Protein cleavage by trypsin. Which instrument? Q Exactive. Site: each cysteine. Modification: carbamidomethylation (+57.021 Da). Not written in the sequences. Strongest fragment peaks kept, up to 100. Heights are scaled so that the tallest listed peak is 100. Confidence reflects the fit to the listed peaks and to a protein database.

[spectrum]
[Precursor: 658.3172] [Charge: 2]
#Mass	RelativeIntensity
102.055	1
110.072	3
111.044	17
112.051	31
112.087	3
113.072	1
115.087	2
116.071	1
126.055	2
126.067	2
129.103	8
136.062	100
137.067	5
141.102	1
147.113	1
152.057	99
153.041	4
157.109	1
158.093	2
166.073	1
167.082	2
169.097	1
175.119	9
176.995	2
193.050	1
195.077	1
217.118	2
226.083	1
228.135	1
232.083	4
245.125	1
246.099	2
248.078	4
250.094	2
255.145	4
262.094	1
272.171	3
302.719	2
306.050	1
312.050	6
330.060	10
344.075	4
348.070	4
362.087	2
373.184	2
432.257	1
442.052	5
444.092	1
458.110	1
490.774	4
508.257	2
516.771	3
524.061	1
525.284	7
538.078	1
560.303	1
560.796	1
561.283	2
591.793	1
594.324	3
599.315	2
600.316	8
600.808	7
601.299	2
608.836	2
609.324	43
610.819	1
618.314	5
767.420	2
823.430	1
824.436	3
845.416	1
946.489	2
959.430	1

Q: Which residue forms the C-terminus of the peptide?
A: Arginine (R).

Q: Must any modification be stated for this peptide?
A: Reportable modification: yes; phosphorylation on S3.

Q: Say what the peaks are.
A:
y1 +R	175.119
y2 +P	272.171
y9	767.420
y10 +G	824.436
y11(2+) +R	490.774
b2 +AP	169.097
y1-18	157.109
y1-17	158.093
y2-17	255.145
y12-98(2+)	525.284
b12-98	946.489
a2	141.102
parent-98(2+)	609.324
R-17 immonium	112.087

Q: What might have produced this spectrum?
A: APS[Phospho]RGPAAGGAAPR, probability 0.99

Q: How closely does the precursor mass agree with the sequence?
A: Since the calculated m/z is 658.3170, the error works out to +0.3 ppm.

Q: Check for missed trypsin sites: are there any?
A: Total missed: 1 (after R4).

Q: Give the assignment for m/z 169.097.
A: The peak at m/z 169.097 is assigned to b2, which represents the first 2 residues (AP), charge 1+.